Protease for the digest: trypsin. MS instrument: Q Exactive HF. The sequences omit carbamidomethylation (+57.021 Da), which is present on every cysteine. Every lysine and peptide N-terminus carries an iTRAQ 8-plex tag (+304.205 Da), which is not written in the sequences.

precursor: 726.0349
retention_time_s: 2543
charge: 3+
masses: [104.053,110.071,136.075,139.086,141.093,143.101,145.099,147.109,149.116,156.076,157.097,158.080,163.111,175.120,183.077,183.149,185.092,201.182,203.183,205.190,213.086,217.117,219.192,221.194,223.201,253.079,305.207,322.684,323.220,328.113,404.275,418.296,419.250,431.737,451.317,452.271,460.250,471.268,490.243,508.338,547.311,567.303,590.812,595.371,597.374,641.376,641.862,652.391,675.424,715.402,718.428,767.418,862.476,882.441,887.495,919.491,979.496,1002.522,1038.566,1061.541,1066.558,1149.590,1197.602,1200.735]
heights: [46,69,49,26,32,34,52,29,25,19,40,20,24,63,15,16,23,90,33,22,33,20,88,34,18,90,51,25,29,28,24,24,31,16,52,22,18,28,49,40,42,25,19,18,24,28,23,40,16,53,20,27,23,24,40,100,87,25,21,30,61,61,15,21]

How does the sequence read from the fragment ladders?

With m/z 726.0349 and charge 3+, the precursor has a neutral mass of 2175.083 Da.

The y ladder begins at 19.018 (water plus a proton) and is read from the C-terminus:
y1 451.317: +432.299 = K(+304.21)
y2 508.338: +57.021 = G
y3 595.371: +87.033 = S
y4 652.391: +57.020 = G
y5 767.418: +115.027 = D
y6 882.441: +115.023 = D
y7 979.496: +97.055 = P
Last y -> MH+ (whole peptide): 1196.59 = an unread stretch

The b series goes from the N-terminus, and its starting value is a proton (1.007):
b1 419.250: +418.243 = N with the terminal +304.21
b? 547.311: +128.061 = tentatively Q, or A + G, order unknown
b? 715.402: +168.091 = tentatively A + P, order unknown
b? 862.476: +147.074 = F
b? 919.491: +57.015 = G
b? 1066.558: +147.067 = F
b? 1197.602: +131.044 = M

Putting the steps together: N[128.061 Da][168.091 Da]FGFMPDDGSGK. This is not a full sequence.

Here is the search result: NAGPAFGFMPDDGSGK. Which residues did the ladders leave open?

AG accounts for the 128.061 gap (calc. 128.059).
PA accounts for the 168.091 gap (calc. 168.090).
Calculated mass 2175.088 Da; observed 2175.083 Da.

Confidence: 99%
Peak identities:
104.053 Imm-M
328.113 internal-PDD
419.250 b1
451.317 y1
508.338 y2
547.311 b3
595.371 y3
652.391 y4
715.402 b5
767.418 y5
862.476 b6
882.441 y6
919.491 b7
979.496 y7
1038.566 a8
1066.558 b8
1197.602 b9